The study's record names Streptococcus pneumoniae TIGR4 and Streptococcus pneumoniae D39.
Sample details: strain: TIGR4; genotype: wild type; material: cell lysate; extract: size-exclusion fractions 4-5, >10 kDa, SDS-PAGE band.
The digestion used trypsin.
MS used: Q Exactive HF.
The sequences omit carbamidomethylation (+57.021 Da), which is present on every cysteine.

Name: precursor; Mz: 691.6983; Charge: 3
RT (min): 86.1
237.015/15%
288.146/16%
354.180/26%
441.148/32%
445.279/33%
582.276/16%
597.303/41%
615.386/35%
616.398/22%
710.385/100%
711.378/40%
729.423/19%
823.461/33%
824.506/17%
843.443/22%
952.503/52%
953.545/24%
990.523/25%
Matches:
- KGANPELIEMFNNGLANLK | 0.90
Formula: C91H149N25O28S; Monoisotopic mass: 2072.0725 Da; Precursor mass error: +0.3 ppm; Explained intensity: 68%; Backbone bonds with an ion: 8 of 18; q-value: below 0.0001; Protein's organism: Streptococcus pneumoniae; Neutral mass: 2072.073 Da; Stretches of unproven order: K1-E6, F11-N12, G14-L15, A16-K19
What each peak is: b4-NH3 (354.180), y4 (445.279), b6 (597.303), y6 (615.386), b7 (710.385), y7 (729.423), b8 (823.461), y15-NH3++ (843.443), b9 (952.503), y9 (990.523)